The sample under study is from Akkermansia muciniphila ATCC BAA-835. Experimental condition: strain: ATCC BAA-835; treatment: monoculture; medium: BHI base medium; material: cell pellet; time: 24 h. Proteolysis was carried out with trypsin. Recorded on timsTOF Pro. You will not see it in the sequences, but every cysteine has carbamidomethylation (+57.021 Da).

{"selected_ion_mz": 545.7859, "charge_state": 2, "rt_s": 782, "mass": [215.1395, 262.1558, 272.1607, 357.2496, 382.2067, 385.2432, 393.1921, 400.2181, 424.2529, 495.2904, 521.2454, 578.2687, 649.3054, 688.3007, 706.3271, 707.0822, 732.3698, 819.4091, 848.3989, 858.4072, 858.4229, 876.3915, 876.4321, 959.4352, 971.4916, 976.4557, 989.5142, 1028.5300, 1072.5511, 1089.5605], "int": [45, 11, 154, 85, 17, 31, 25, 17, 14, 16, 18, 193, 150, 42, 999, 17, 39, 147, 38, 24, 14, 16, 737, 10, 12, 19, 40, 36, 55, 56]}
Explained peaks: y3 +MSR at 393.19, y4 +Q at 521.25, y5 +G at 578.27, y6 +A at 649.31, y7 +G at 706.33, y8 +I at 819.41, y9 +G at 876.43, y10 +L at 989.51, b2 +TL at 215.14, b3 +G at 272.16, b4 +I at 385.24, y9-H2O at 858.42, b5-H2O at 424.25, b6-H2O at 495.29, a4 at 357.25
ID: TLGIGAGQMSR (prob. 99%)
Modified residues: none
Formula: C44H79N15O15S
Theoretical neutral mass: 1089.5601 Da
Error: -2.6 ppm
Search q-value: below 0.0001
Protein: Bifunctional purine biosynthesis protein PurH (purH, B2URE6)
Location: 426-436
Neutral mass: 1089.557 Da
Residues the ladder does not order: M9-R11